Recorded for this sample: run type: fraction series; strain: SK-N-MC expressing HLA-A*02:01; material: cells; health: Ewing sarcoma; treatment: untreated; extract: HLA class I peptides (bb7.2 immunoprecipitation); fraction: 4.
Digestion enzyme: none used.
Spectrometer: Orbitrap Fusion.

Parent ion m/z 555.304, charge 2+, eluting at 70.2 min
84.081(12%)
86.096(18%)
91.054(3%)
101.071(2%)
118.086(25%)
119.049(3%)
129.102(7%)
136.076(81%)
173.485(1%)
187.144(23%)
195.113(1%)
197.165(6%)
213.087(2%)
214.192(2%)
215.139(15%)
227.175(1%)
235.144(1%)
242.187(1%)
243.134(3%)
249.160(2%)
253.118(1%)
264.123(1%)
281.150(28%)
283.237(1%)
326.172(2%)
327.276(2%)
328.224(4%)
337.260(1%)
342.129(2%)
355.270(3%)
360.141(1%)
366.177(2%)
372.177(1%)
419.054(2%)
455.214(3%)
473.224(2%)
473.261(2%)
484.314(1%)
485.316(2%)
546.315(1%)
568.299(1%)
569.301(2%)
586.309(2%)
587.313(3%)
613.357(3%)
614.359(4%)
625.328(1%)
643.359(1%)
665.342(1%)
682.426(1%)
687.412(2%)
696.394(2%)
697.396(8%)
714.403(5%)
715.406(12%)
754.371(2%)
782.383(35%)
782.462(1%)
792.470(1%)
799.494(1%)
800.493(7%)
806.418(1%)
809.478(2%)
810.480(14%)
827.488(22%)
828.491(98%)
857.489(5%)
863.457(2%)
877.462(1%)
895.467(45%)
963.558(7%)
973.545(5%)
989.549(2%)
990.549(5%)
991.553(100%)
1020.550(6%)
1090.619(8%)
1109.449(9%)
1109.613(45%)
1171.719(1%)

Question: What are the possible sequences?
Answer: TILPREFYA
Certainty: high, 90%

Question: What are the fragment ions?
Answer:
y2	253.118
y6	782.383
y7	895.467
b2	215.139
b3	328.224
b7	857.489
b8	1020.550
y7-H2O	877.462
y8-H2O	990.549
a2	187.144
L/I immonium	86.096
Y immonium	136.076
Looks chimeric with: KILEETLYV (2+, m/z 554.32): y1 118.086, b2 242.187, y2 281.150, b3 355.270, b4 484.314, b5 613.357, b6 714.403, b7 827.488